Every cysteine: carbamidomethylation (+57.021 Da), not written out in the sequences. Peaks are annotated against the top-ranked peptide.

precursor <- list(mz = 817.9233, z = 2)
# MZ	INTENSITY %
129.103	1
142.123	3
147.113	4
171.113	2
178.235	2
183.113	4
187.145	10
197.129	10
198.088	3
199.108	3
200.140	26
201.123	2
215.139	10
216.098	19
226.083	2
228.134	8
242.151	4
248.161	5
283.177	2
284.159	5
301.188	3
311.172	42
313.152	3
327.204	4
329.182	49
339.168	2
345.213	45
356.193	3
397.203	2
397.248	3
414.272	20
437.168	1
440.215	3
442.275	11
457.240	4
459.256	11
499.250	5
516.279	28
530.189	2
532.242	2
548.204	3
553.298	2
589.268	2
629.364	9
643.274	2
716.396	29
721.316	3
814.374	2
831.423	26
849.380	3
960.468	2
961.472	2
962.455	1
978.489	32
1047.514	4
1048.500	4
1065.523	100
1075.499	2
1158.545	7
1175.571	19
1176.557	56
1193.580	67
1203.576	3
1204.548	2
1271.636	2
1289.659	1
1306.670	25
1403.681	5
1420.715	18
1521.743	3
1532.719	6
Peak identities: {"y_1": 147.113, "y_2": 248.161, "y_3": 345.213, "y_4": 459.256, "y_5": 516.279, "y_6": 629.364, "y_7": 716.396, "y_8": 831.423, "y_9": 978.489, "y_10": 1065.523, "y_11": 1193.580, "y_12": 1306.670, "y_13": 1420.715, "y_14": 1521.743, "b_2": 215.139, "b_3": 329.182, "y_1-H2O": 129.103, "y_3-H2O": 327.204, "y_5-NH3": 499.250, "y_9-NH3": 961.472, "y_10-H2O": 1047.514, "y_10-NH3": 1048.500, "y_11-H2O": 1175.571, "y_11-NH3": 1176.557, "y_13-NH3": 1403.681, "b_2-H2O": 197.129, "b_3-H2O": 311.172, "b_5-NH3": 553.298, "a_2": 187.145, "a_3": 301.188, "int(LG)": 171.113, "int(SL-H2O)": 183.113, "int(TN-H2O)": 198.088, "int(PT)": 199.108, "int(NI-CO)": 200.140, "int(SL)": 201.123, "int(TN)": 216.098, "int(NI)": 228.134, "int(IQ)": 242.151, "int(NPT)": 313.152, "int(NIQ)": 356.193, "int(SFDS)": 437.168, "int(TNIQ)": 457.240}
Peptide: ITNIQSFDSLGNPTK
Est. probability: 99%
Modified residues: none; Precursor mass error: +0.5 ppm; Backbone bonds with an ion: 14 of 14; Species: Trichoplusia ni; Order taken from the database: none

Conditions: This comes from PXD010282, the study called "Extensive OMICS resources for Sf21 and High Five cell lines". Species in the dataset: Spodoptera frugiperda and Trichoplusia ni. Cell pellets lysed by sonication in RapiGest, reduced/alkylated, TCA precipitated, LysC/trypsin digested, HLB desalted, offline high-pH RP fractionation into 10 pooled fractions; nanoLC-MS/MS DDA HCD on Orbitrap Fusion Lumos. The sample: strain: High Five; material: cells; extract: tryptic peptides, high pH reversed-phase prefractionated; method: MaxQuant Andromeda peak list, HCD FTMS. The protease here was trypsin. Fragment peaks have been charge-reduced to 1+ wherever their charge could be determined.